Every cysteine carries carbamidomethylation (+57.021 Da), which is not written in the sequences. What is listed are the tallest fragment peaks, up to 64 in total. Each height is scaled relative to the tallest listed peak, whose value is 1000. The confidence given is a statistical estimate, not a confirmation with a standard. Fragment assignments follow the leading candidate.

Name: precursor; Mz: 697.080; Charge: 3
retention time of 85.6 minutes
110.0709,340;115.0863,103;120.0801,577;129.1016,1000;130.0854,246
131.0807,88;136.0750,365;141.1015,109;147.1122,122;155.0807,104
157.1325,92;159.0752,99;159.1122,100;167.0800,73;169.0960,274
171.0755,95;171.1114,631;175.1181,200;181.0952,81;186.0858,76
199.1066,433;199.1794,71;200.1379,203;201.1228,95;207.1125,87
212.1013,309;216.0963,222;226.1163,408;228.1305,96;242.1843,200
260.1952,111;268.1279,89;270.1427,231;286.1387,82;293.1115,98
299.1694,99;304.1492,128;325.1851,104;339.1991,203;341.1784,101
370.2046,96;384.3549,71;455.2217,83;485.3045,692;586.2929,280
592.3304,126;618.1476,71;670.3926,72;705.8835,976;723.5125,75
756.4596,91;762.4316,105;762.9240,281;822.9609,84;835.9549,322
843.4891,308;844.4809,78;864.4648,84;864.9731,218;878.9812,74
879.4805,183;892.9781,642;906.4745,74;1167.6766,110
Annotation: 147.1122 y1; 260.1952 y2; 485.3045 y4; 756.4596 y7; 843.4891 y8; 1167.6766 y11; 199.1066 b2; 270.1427 b3; 341.1784 b4; 455.2217 b5; 129.1016 y1-H2O; 130.0854 y1-NH3; 242.1843 y2-H2O; 181.0952 b2-H2O; 171.1114 a2; 299.1694 ANI internal; 325.1851 LPN internal; 339.1991 IPQ internal; 370.2046 AANI internal
Suggested sequence: TPAANIIKLPNISASIPQLK
Probability correct: 0.99
PTMs: none; Bond coverage: 10 of 19; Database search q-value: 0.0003; Protein: Isocitrate dehydrogenase [NADP] (idh, Q9KZF3); Location: 75-94; Taxon: Streptomyces coelicolor; Measured neutral mass: 2088.218 Da

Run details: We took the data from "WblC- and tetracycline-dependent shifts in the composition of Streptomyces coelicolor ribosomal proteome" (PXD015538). Organism: Streptomyces coelicolor A3(2). YEME cultures treated with 0.25 µg/ml tetracycline for 2 h; 70S ribosomes purified by sucrose gradient, urea denatured, reduced, alkylated, trypsin digested, C18 cleaned; nanoLC C18 100 min gradient, Q Exactive HCD, label-free quantification in MaxQuant. The enzyme used for digestion was trypsin. The instrument was Q Exactive, and the fragmentation method was HCD.